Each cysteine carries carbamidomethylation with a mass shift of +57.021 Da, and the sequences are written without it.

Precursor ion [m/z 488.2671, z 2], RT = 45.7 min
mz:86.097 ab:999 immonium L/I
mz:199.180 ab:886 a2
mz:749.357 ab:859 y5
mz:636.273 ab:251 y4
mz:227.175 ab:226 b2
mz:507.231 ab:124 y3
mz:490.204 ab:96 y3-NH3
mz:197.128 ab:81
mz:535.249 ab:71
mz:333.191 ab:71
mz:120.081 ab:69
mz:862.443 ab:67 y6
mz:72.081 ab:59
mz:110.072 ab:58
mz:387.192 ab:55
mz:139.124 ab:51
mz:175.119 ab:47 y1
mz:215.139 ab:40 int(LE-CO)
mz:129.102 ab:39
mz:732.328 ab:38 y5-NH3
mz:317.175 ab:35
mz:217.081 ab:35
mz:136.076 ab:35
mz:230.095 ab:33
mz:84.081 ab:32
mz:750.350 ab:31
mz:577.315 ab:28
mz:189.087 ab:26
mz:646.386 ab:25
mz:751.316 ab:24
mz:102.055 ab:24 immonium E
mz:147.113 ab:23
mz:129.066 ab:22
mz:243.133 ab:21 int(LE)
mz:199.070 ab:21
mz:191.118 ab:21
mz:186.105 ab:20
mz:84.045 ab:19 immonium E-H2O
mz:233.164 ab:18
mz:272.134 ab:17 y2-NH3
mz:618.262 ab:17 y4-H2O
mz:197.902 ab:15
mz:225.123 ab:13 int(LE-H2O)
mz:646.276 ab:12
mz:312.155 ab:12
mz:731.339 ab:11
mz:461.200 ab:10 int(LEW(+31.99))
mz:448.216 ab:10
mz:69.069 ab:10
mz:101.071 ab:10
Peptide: LILEW(+31.99)NR - fairly high
Mods: dioxidation on W5; Elemental formula: C44H70N12O13; Theoretical neutral mass: 974.5185 Da; Mass error: +1.1 ppm; Intensity explained: 78%; Protein: Alpha-1,4 glucan phosphorylase (SMACR_09126, A0A8S8ZGG3); Organism: Sordaria macrospora; Observed mass: 974.520 Da; Residues the ladder does not order: W5-N6

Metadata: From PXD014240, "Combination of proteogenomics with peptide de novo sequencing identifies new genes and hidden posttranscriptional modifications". Organism of origin: Sordaria macrospora. Recorded for this sample: strain: R19027 (wild type); genotype: wild type; genome: PRJNA391581; material: mycelium; time: 7 days; medium: BMM liquid medium; method: trypsin digestion, pH 8. Cleaved with trypsin.